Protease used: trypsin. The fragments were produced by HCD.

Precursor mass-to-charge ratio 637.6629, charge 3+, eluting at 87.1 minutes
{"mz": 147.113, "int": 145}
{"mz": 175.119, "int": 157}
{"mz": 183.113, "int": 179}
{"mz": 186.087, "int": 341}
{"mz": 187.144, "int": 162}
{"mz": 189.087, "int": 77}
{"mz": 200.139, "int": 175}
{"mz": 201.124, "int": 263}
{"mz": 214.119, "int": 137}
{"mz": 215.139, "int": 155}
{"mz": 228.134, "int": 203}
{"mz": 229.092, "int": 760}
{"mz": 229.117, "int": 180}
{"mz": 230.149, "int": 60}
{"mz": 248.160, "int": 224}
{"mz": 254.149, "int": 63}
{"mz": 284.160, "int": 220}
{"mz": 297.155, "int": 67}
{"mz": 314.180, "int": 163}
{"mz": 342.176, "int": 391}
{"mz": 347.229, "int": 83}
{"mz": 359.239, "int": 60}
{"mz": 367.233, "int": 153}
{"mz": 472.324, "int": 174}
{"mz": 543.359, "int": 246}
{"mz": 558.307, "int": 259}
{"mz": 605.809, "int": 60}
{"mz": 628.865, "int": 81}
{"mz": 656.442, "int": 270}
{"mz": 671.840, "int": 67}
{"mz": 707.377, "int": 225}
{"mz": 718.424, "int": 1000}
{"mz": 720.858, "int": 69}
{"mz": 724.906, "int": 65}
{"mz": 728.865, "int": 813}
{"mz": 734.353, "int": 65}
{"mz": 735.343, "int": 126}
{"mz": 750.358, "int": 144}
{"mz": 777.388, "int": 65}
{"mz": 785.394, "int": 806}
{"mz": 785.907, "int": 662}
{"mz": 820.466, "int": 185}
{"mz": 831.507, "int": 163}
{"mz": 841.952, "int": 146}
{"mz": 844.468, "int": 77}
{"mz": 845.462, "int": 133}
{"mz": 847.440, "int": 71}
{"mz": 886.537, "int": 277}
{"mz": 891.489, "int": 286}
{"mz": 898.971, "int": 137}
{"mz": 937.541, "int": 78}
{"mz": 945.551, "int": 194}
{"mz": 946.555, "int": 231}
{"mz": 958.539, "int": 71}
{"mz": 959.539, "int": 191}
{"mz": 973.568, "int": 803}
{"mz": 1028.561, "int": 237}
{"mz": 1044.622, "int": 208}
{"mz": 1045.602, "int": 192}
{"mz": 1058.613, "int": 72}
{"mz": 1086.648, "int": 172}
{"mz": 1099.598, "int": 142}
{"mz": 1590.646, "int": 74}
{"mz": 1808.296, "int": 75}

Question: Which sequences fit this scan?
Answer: [Carbamyl]-ANLLNNEAHAITMQVTK
Confidence in the match: secure, 99%

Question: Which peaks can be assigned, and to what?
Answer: y13 2+ 728.865 | y14 2+ 785.394 | b2 229.092 | b3 342.176 | y8 891.489 | y9 1028.561 | y6 707.377 | y2 248.160 | y7 820.466 | a3 314.180 | y15 2+ 841.952 | y1 147.113 | y10 1099.598 | y16 2+ 898.971 | y3 347.229 | y12 2+ 671.840 | y2-H2O 230.149 | y11-H2O 2+ 605.809
Likely co-fragmented peptide: STISTELALALR (2+), giving y1 175.119 | b2 189.087 | y3 359.239 | y4 472.324 | y5 543.359 | y6 656.442 | y8 886.537 | y9 973.568 | y10 1086.648